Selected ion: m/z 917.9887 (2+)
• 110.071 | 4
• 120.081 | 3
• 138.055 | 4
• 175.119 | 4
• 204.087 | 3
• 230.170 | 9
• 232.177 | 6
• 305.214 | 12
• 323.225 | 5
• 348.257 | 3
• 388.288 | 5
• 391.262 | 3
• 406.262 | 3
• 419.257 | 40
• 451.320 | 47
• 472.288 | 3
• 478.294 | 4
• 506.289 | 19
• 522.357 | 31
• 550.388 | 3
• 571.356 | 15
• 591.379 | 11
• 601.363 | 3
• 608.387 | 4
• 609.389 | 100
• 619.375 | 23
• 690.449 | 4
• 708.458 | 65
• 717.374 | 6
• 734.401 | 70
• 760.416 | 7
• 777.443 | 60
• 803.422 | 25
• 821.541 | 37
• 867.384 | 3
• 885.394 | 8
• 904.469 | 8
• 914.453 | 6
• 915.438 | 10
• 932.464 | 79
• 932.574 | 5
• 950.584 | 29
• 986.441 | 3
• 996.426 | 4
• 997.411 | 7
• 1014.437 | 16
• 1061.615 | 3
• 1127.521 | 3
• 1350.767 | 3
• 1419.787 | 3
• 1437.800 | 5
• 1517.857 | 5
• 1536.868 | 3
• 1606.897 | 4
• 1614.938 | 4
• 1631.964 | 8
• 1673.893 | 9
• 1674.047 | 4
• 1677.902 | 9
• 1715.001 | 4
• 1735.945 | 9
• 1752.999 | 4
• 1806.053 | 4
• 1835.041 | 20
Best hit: (tmtpro)-NSLDC(triox)EIVSAK(tmtpro) (90%)
Mods: a TMTpro tag on the N-terminus, trioxidation on C5 and a TMTpro tag on K11; Precursor error: -0.6 ppm; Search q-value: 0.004; Protein match: Adenylyl cyclase-associated protein 1 (Cap1, Q08163); Protein positions: 422-432
Identified fragments: 305.21: whole tag; 391.26: a1; 419.26: b1; 451.32: y1; 478.29: a2; 506.29: b2; 522.36: y2; 591.38: a3; 601.36: b3-H2O; 609.39: y3; 619.38: b3; 690.45: y4-H2O; 708.46: y4; 717.37: b4-NH3; 734.40: b4; 821.54: y5; 867.38: b5-H2O; 885.39: b5; 932.57: y6-H2O; 950.58: y6; 986.44: a6; 996.43: b6-H2O; 997.41: b6-NH3; 1014.44: b6; 1127.52: b7

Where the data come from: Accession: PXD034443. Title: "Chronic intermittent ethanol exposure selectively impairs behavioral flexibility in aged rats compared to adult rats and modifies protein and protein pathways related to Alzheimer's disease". Sample organism: Rattus norvegicus. The sample: material: hippocampus; time: aged (70 weeks old at start); tmt mix: ethanol gavage and water gavage rats; fraction: 17. Digest: trypsin. Instrument for these spectra: Q Exactive HF.